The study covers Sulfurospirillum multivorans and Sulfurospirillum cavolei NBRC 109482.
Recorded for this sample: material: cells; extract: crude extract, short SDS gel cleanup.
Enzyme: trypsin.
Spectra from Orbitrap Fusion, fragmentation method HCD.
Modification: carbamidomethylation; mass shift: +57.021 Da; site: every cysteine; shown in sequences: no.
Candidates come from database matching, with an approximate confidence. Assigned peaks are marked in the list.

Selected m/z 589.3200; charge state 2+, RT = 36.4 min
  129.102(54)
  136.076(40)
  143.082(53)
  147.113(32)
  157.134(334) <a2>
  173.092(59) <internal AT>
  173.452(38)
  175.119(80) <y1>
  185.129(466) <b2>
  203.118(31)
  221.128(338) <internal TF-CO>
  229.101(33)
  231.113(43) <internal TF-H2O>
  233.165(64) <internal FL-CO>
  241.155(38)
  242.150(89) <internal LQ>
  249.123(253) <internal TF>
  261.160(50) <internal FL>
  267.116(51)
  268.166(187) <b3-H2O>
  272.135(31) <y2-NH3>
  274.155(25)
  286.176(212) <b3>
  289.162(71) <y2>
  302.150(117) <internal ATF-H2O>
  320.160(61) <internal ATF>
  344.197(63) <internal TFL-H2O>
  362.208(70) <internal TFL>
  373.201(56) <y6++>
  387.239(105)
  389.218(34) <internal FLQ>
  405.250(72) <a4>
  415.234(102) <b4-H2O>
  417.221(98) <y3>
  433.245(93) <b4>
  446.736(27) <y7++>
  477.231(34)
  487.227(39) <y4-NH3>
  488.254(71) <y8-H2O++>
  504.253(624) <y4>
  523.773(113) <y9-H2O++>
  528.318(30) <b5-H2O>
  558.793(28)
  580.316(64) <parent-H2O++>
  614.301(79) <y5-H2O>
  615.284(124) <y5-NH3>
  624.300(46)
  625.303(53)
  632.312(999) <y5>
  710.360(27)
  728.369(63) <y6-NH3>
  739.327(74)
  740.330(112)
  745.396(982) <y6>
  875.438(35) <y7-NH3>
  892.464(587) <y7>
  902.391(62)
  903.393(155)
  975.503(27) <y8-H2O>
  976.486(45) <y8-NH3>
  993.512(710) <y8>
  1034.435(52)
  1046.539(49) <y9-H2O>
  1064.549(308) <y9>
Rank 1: IATFLQSQNR
Estimated confidence: 99%
Close rivals: nothing close
Modifications: none
Molecular formula: C51H84N16O16
Monoisotopic mass: 1176.6251 Da
Cleavages seen: 9 of 9
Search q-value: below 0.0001
Species: Sulfurospirillum multivorans
Order taken from the database: none
Probably co-isolated: AAMYDFSNEK, charge 2, m/z 588.26; its peaks: b2 143.082, y1 147.113, y4 477.231, y5 624.300, y6 739.327, y7 902.391